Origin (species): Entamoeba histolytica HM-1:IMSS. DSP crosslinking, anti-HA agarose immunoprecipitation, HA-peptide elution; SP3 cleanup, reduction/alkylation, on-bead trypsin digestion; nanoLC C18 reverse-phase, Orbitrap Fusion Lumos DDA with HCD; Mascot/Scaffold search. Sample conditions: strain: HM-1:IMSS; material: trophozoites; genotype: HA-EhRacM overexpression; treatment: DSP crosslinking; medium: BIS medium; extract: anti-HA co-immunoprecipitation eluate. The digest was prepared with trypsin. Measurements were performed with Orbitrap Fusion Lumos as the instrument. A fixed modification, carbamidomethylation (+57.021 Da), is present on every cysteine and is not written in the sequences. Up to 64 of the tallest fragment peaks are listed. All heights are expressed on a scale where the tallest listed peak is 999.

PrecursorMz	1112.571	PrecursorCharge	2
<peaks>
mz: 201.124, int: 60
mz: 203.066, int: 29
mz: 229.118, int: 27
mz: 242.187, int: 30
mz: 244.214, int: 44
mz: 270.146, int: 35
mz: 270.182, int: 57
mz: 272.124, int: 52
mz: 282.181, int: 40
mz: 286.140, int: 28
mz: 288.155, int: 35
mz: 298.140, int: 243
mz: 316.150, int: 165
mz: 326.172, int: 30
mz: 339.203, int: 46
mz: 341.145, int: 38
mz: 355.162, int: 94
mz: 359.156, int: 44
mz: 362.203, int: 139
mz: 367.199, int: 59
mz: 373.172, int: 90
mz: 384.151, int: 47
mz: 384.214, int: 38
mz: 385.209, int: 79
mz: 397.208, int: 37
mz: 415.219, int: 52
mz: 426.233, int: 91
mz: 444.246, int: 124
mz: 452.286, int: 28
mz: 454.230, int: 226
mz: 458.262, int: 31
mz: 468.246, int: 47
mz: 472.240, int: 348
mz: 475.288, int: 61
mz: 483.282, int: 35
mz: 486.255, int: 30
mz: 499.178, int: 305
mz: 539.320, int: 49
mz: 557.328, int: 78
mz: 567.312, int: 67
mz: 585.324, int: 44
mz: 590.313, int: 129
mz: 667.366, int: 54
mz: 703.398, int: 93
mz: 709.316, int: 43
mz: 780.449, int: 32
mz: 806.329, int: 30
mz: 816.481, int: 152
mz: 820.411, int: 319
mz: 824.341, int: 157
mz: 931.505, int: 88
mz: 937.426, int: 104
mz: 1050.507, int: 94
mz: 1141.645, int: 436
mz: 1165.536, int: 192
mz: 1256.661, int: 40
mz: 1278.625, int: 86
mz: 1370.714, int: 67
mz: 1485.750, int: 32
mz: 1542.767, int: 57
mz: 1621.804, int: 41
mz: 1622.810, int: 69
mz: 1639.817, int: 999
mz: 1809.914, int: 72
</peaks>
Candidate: DSIVGIPGDNDPIDIIDISQK - 0.99
Chemical formula: C96H158N24O36
Share of listed intensity explained: 73%
Protein: inorganic diphosphatase (EHI_124880, C4M982)
Location: 113-133
Taxon: Entamoeba histolytica
Neutral mass: 2223.127 Da
Ion assignments:
<peaks>
mz: 201.124, int: 60 = int(SI)
mz: 203.066, int: 29 = b2
mz: 229.118, int: 27 = int(ID)
mz: 242.187, int: 30 = ?
mz: 244.214, int: 44 = ?
mz: 270.146, int: 35 = ?
mz: 270.182, int: 57 = int(IVG)
mz: 272.124, int: 52 = ?
mz: 282.181, int: 40 = ?
mz: 286.140, int: 28 = ?
mz: 288.155, int: 35 = a3
mz: 298.140, int: 243 = b3-H2O
mz: 316.150, int: 165 = b3
mz: 326.172, int: 30 = int(DPI)
mz: 339.203, int: 46 = ?
mz: 341.145, int: 38 = ?
mz: 355.162, int: 94 = ?
mz: 359.156, int: 44 = ?
mz: 362.203, int: 139 = y3
mz: 367.199, int: 59 = ?
mz: 373.172, int: 90 = ?
mz: 384.151, int: 47 = int(PGDN)
mz: 384.214, int: 38 = ?
mz: 385.209, int: 79 = ?
mz: 397.208, int: 37 = b4-H2O
mz: 415.219, int: 52 = b4
mz: 426.233, int: 91 = ?
mz: 444.246, int: 124 = a5
mz: 452.286, int: 28 = ?
mz: 454.230, int: 226 = b5-H2O
mz: 458.262, int: 31 = y4-NH3
mz: 468.246, int: 47 = ?
mz: 472.240, int: 348 = b5
mz: 475.288, int: 61 = y4
mz: 483.282, int: 35 = ?
mz: 486.255, int: 30 = ?
mz: 499.178, int: 305 = int(PGDND)
mz: 539.320, int: 49 = ?
mz: 557.328, int: 78 = a6
mz: 567.312, int: 67 = b6-H2O
mz: 585.324, int: 44 = b6
mz: 590.313, int: 129 = y5
mz: 667.366, int: 54 = int(PIDIID)
mz: 703.398, int: 93 = y6
mz: 709.316, int: 43 = ?
mz: 780.449, int: 32 = ?
mz: 806.329, int: 30 = ?
mz: 816.481, int: 152 = y7
mz: 820.411, int: 319 = y15 2+
mz: 824.341, int: 157 = ?
mz: 931.505, int: 88 = y8
mz: 937.426, int: 104 = ?
mz: 1050.507, int: 94 = ?
mz: 1141.645, int: 436 = y10
mz: 1165.536, int: 192 = ?
mz: 1256.661, int: 40 = ?
mz: 1278.625, int: 86 = ?
mz: 1370.714, int: 67 = y12
mz: 1485.750, int: 32 = y13
mz: 1542.767, int: 57 = y14
mz: 1621.804, int: 41 = y15-H2O
mz: 1622.810, int: 69 = y15-H2O iso1
mz: 1639.817, int: 999 = y15
mz: 1809.914, int: 72 = y17
</peaks>